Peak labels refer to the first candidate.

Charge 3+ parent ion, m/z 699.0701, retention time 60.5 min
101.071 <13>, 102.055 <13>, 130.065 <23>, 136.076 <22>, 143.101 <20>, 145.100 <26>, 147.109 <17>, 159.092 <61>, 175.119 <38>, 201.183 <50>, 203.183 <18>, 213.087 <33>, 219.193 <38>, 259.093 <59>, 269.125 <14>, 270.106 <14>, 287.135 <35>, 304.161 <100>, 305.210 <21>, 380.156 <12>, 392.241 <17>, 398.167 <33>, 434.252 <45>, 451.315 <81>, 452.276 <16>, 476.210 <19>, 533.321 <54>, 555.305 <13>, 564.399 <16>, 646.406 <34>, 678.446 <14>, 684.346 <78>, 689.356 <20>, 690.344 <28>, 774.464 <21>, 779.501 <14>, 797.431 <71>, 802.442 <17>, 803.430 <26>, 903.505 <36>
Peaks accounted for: 101.07 -> Q immonium; 102.06 -> E immonium; 159.09 -> W immonium; 305.21 -> intact tag; 434.25 -> b_1; 451.32 -> y_1; 533.32 -> b_2; 564.40 -> y_2; 646.41 -> b_3; 678.45 -> y_3; 774.46 -> b_4; 903.51 -> b_5
Peptide: [+304.2054]-EVIQEWNLTNIK[+304.2054] (very high)
Mods: an iTRAQ 8-plex tag on the N-terminus and an iTRAQ 8-plex tag on K12
Theoretical neutral mass: 2094.1935 Da
Explained intensity: 32%
Cleavages seen: 8 of 11
Protein match: Talin-1 (TLN1, Q9Y490)
Protein positions: 346-357
Measured neutral mass: 2094.188 Da

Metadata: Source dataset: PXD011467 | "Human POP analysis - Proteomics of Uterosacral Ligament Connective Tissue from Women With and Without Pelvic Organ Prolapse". Material from Homo sapiens was analysed. Recorded for this sample: material: uterosacral ligament connective tissue. Proteolysis was carried out with trypsin. Data acquired on Q Exactive.